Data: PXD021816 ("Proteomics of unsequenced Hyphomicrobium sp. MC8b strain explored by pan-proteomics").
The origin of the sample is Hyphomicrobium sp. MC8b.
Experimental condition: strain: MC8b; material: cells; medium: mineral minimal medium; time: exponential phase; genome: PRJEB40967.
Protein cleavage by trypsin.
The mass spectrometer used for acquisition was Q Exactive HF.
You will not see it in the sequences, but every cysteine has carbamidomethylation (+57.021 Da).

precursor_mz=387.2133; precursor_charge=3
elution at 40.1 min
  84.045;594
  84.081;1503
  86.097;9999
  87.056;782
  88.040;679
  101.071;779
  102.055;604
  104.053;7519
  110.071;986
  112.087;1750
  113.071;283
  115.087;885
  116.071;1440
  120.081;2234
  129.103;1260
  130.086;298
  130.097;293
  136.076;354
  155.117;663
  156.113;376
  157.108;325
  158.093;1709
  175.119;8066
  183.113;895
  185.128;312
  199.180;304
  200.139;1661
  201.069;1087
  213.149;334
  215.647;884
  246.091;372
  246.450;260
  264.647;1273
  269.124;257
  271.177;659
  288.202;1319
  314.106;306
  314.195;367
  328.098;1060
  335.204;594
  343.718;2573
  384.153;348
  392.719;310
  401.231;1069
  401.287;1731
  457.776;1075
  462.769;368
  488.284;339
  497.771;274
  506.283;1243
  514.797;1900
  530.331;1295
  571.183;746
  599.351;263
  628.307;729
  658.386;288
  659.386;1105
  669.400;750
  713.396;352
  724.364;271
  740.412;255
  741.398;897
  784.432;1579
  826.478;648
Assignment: MNLDRELIR (confidence 0.99)
Modified residues: none; Precursor mass error: +0.1 ppm; Share of listed intensity explained: 64%; Cleavages seen: 8 of 8; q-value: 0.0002
Assigned peaks: 175.119 y1, 288.202 y2, 401.287 y3, 530.331 y4, 343.718 y5++, 401.231 y6++, 457.776 y7++, 514.797 y8++, 246.091 b2, 157.108 y1-H2O, 158.093 y1-NH3, 271.177 y2-NH3, 669.400 y5-NH3, 335.204 y5-NH3++, 784.432 y6-NH3, 392.719 y6-NH3++, 506.283 y8-NH3++, 84.045 imm E-H2O, 86.097 imm L/I, 87.056 imm N, 88.040 imm D, 102.055 imm E, 104.053 imm M, 112.087 imm R-NH3